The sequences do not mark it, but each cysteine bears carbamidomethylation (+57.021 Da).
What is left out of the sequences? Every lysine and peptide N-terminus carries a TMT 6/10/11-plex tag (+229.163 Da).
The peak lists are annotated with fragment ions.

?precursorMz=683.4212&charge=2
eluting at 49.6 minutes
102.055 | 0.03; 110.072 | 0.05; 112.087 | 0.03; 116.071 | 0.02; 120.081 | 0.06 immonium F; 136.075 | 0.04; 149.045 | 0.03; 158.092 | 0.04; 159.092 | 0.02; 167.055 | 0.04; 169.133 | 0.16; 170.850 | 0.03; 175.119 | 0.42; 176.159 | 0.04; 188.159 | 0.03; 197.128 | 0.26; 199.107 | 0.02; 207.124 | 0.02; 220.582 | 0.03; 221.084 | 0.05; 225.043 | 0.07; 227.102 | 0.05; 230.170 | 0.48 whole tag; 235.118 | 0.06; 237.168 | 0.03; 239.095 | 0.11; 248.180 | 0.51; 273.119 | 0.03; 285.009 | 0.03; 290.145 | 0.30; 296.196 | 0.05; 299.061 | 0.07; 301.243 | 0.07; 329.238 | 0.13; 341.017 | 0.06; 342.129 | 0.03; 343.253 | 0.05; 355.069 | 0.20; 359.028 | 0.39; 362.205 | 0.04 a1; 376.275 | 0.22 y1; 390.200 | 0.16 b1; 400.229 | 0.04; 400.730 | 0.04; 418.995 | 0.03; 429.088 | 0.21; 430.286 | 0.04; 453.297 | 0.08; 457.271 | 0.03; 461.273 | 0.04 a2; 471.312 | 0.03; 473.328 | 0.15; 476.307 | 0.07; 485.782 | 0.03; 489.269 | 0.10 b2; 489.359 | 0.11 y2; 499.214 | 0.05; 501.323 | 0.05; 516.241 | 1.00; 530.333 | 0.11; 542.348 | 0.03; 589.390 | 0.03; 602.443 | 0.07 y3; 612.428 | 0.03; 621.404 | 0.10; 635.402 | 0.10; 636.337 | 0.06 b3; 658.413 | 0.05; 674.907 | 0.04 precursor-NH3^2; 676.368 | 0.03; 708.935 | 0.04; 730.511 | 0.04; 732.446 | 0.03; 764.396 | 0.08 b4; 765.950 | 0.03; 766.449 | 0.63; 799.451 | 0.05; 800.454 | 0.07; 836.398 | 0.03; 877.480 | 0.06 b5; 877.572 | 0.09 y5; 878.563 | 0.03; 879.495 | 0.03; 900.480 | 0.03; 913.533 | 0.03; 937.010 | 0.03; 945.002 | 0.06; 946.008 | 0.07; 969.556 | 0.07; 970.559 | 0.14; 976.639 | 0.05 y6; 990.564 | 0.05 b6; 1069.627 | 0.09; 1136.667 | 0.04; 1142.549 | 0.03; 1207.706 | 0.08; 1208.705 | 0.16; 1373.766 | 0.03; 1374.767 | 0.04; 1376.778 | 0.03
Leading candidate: CVFQLLK [highly likely, 90%]
Molecular formula: C58[13C]8H110N12[15N]2O14S
Calculated monoisotopic mass: 1364.8256 Da
Error: +1.7 ppm
Matched intensity: 18%
Bonds covered: 6 of 6
Species: Oceanidesulfovibrio marinus

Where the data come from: The specimen is from Oceanidesulfovibrio marinus. Recorded for this sample: run type: fraction series; strain: CS1; material: cells. The sample was digested using trypsin. Data were collected with HCD fragmentation on Q Exactive Plus.